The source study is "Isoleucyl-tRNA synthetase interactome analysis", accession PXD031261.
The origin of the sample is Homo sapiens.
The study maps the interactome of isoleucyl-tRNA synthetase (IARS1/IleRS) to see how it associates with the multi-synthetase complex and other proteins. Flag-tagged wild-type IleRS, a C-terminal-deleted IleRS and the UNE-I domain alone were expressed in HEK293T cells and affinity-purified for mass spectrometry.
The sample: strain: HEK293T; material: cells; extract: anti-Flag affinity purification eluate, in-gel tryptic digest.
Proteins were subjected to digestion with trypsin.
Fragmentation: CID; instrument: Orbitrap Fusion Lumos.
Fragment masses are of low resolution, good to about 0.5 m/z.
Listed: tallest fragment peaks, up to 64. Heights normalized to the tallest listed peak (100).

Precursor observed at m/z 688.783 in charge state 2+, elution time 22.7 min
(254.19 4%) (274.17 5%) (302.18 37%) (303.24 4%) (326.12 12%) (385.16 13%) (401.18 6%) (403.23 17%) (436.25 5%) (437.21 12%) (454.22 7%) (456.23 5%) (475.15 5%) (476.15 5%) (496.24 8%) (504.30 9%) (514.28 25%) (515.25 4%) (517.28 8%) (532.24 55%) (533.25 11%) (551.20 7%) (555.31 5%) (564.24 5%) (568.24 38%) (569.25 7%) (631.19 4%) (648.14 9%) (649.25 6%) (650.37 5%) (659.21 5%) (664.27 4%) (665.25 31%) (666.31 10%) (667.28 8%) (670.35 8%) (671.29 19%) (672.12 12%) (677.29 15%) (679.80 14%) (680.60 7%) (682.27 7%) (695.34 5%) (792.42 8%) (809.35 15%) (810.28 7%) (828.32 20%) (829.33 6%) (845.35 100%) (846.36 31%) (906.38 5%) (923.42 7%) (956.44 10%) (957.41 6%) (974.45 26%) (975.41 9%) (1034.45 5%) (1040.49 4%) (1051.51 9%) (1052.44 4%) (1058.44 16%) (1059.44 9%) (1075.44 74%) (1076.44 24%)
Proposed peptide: MGITEYNNQC(triox)R
Est. probability: 0.90
Intensity explained: 83%
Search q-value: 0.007
Protein match: Isoleucine--tRNA ligase, cytoplasmic (IARS1, P41252)
Position in protein: 111-121
Taxon: Homo sapiens
Order not fixed by the main ion series: M1-I3, C10-R11
Peak identities:
(254.19 4%)(?) (274.17 5%)(a3) (302.18 37%)(b3) (303.24 4%)(?) (326.12 12%)(y2) (385.16 13%)(b4-H2O) (401.18 6%)(?) (403.23 17%)(b4) (436.25 5%)(y3-H2O) (437.21 12%)(y3-NH3) (454.22 7%)(y3) (456.23 5%)(?) (475.15 5%)(?) (476.15 5%)(?) (496.24 8%)(?) (504.30 9%)(a5) (514.28 25%)(b5-H2O) (515.25 4%)(b5-H2O isotope) (517.28 8%)(?) (532.24 55%)(b5) (533.25 11%)(b5 isotope) (551.20 7%)(y4-NH3) (555.31 5%)(?) (564.24 5%)(?) (568.24 38%)(y4) (569.25 7%)(y4 isotope) (631.19 4%)(?) (648.14 9%)(?) (649.25 6%)(?) (650.37 5%)(?) (659.21 5%)(?) (664.27 4%)(y5-H2O) (665.25 31%)(y5-NH3) (666.31 10%)(y5-NH3 isotope) (667.28 8%)(?) (670.35 8%)(?) (671.29 19%)(?) (672.12 12%)(?) (677.29 15%)(b6-H2O) (679.80 14%)(parent-H2O++) (680.60 7%)(?) (682.27 7%)(y5) (695.34 5%)(b6) (792.42 8%)(b7-NH3) (809.35 15%)(b7) (810.28 7%)(b7 isotope) (828.32 20%)(y6-NH3) (829.33 6%)(y6-NH3 isotope) (845.35 100%)(y6) (846.36 31%)(y6 isotope) (906.38 5%)(b8-NH3) (923.42 7%)(b8) (956.44 10%)(y7-H2O) (957.41 6%)(?) (974.45 26%)(y7) (975.41 9%)(y7 isotope) (1034.45 5%)(b9-NH3) (1040.49 4%)(?) (1051.51 9%)(b9) (1052.44 4%)(b9 isotope) (1058.44 16%)(y8-NH3) (1059.44 9%)(y8-NH3 isotope) (1075.44 74%)(y8) (1076.44 24%)(y8 isotope)